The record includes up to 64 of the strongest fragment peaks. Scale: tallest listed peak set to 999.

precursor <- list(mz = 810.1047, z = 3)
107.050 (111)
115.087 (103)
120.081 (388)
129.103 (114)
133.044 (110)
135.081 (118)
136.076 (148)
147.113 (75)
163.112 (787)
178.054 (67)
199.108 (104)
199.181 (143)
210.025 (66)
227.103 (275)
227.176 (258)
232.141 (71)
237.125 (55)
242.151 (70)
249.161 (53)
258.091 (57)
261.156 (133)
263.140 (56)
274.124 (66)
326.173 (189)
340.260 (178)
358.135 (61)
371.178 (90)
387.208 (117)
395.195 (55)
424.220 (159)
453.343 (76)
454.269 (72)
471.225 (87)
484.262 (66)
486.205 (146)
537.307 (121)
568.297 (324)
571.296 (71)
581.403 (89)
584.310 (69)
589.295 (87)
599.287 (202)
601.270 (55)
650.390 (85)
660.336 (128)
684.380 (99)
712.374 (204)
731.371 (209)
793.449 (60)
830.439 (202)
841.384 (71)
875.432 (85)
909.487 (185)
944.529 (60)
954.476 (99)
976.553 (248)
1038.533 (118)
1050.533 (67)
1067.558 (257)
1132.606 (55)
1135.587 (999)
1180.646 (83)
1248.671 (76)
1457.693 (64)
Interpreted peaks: {"y1-H2O": 129.10, "imm C(cam)": 133.04, "imm Y": 136.08, "y1": 147.11, "a2": 199.18, "b2": 227.18, "y2": 261.16, "internal PEV": 326.17, "b3": 340.26, "internal QND": 358.14, "internal PC(+57.02)L": 371.18, "internal C(+57.02)LL": 387.21, "y3": 424.22, "b4": 453.34, "internal LQND": 471.23, "internal PC(+57.02)LL": 484.26, "internal DPC(+57.02)L": 486.21, "y4": 537.31, "y9^2": 568.30, "b5": 581.40, "internal PEVC(+57.02)L": 599.29, "y5": 650.39, "internal PEVC(+57.02)LL": 712.37, "b7-NH3": 793.45, "y7": 909.49, "y8": 1038.53, "b9-NH3": 1050.53, "b9": 1067.56, "y9": 1135.59, "b10": 1180.65, "y10": 1248.67}
Candidate peptides:
1. ILLLQNDPC(+57.02)LLPEVC(+57.02)LLYNK (confidence 99%)
Elemental formula: C110H182N26O31S2
Theoretical neutral mass: 2427.2906 Da
Error: +0.7 ppm
Matched intensity: 55%
Taxon: Homo sapiens
Measured neutral mass: 2427.292 Da
Probably co-isolated: TASEMVLADDNFSTIVAAVEEGR (3+), giving y2 232.14, y5 589.30, y6 660.34, y7 731.37, y8 830.44

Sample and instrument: The sample under study is from Homo sapiens. Recorded for this sample: strain: Huh7.5; material: hepatoma cells; treatment: transfected with eYFP-ATZ; extract: GFP-Trap pull-down of eYFP-ATZ. Enzyme: trypsin. Fragmentation | HCD.